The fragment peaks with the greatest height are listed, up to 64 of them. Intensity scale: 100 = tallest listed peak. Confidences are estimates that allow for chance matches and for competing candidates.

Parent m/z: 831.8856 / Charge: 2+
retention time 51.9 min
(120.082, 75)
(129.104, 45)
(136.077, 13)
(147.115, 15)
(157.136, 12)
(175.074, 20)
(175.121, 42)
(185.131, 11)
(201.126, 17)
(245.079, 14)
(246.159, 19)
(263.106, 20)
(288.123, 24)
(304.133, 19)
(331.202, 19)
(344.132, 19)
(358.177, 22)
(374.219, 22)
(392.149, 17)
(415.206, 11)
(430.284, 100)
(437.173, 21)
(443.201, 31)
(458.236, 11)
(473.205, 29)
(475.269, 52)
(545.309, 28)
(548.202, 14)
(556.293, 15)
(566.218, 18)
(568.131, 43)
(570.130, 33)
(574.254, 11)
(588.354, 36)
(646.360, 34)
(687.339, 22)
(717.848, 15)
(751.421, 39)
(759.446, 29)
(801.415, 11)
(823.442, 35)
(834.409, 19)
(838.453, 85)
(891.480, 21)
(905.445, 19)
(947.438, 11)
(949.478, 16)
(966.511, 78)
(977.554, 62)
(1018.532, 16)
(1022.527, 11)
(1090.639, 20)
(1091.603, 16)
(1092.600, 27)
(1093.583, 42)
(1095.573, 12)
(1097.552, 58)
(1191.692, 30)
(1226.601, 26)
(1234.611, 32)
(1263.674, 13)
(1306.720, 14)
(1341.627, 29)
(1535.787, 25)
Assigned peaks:
m/z 175.121: y1
m/z 246.159: y2
m/z 374.219: y3
m/z 475.269: y4
m/z 588.354: y5
m/z 751.421: y6
m/z 838.453: y7
m/z 966.511: y8
m/z 1097.552: y9
m/z 1226.601: y10
m/z 1341.627: y11
m/z 175.074: b2
m/z 437.173: b4
m/z 566.218: b5
m/z 949.478: y8-NH3
m/z 304.133: b3-H2O
m/z 548.202: b5-H2O
m/z 392.149: int FDE
m/z 120.082: imm F
m/z 136.077: imm Y
Top candidate: SSFDEMQSYLTQAR, 0.99
Mods: none | Calculated monoisotopic mass: 1661.7355 Da | Mass error: +12.7 ppm | Intensity explained: 40% | Source protein: 6-phospho-N-acetylmuramidase N-terminal domain-containing protein (C122C_1298, A0ABM9V0C2) | Protein's organism: Leuconostoc gasicomitatum | Precursor neutral mass: 1661.757 Da | Stretches of unproven order: none

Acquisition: Sample details: material: bacterial cells; medium: meat simulation medium; time: exponential growth phase. Peptides were generated by digestion with trypsin. Instrument: Q Exactive HF-X; fragmentation: HCD.